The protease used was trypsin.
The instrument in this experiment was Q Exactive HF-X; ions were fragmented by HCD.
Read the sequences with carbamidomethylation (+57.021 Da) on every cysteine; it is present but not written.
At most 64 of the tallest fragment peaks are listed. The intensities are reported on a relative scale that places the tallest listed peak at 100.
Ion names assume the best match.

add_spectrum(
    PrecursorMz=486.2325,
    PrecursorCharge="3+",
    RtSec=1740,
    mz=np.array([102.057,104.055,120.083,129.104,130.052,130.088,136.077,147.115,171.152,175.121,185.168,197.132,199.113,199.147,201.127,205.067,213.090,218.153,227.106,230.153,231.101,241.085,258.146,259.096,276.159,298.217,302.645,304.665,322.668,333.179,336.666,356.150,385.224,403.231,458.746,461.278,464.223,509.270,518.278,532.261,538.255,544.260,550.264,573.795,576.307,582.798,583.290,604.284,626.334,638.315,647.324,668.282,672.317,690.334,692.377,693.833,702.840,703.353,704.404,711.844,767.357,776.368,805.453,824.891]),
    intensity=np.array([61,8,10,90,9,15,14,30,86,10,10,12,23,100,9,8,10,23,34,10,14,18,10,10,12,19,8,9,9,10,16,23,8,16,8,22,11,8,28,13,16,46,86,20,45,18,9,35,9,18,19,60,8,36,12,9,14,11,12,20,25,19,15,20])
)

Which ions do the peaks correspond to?
imm. M 104.055
y1-H2O 129.104
y1-NH3 130.088
y1 147.115
y2-NH3 201.127
y2 218.153
y3 333.179
b6-H2O 2+ 336.666
b3 385.224
y4 464.223
b4 532.261
y6-CH4SO 604.284
b6-CH4SO 626.334
y6 668.282
b6-H2O 672.317
b6 690.334
y7-CH4SO 703.353
y7 767.357

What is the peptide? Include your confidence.
1. LRDM[Oxidation]TGVGM[Oxidation]MDAK (high)
2. LRDM[Oxidation]TGVGMM[Oxidation]DAK (very low)
The doubt is over which residue is modified.

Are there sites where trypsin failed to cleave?
1 skipped, after R2.

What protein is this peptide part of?
Elongation factor Ts (tsf, A0AAW8RBL8, Carnobacterium divergens), residues 12 to 24; it is shared, with other genes numbering 1.